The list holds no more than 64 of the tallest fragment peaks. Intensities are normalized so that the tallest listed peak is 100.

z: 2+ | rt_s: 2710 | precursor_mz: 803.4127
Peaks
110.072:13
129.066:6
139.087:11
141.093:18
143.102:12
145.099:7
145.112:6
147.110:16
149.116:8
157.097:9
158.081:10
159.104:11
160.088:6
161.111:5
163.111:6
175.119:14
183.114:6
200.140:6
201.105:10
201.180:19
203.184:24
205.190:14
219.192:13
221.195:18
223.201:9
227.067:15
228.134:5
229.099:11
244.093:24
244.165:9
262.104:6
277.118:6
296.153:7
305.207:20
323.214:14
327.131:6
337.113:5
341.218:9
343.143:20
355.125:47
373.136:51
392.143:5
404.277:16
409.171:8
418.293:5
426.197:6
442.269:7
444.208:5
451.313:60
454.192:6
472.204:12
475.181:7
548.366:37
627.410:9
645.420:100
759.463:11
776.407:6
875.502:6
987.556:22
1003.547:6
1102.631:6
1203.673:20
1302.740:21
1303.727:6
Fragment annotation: 645.420: y3, 451.313: y1, 373.136: b3, 355.125: b3-H2O, 548.366: y2, 987.556: y6, 343.143: internal PMN, 227.067: b2-H2O, 472.204: b4, 759.463: y4, 627.410: y3-H2O, 454.192: b4-H2O, 444.208: a4
ID: EDQVFPMNPPK[iTRAQ8plex] (secure, 99%)
Precursor error: -4.2 ppm
Matched intensity: 43%
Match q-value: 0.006
Neutral mass: 1604.811 Da

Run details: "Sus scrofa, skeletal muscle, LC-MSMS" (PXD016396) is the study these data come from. The sample was prepared from Sus scrofa domesticus. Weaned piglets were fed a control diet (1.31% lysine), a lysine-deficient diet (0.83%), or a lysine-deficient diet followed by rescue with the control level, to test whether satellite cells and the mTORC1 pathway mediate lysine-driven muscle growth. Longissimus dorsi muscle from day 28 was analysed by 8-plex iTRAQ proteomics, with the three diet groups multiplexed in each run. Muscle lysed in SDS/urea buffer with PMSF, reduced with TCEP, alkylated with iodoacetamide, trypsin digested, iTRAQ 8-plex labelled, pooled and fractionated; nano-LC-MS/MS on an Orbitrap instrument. Proteins were digested with trypsin. The mass spectrometer used was Orbitrap Fusion, with HCD as the fragmentation method.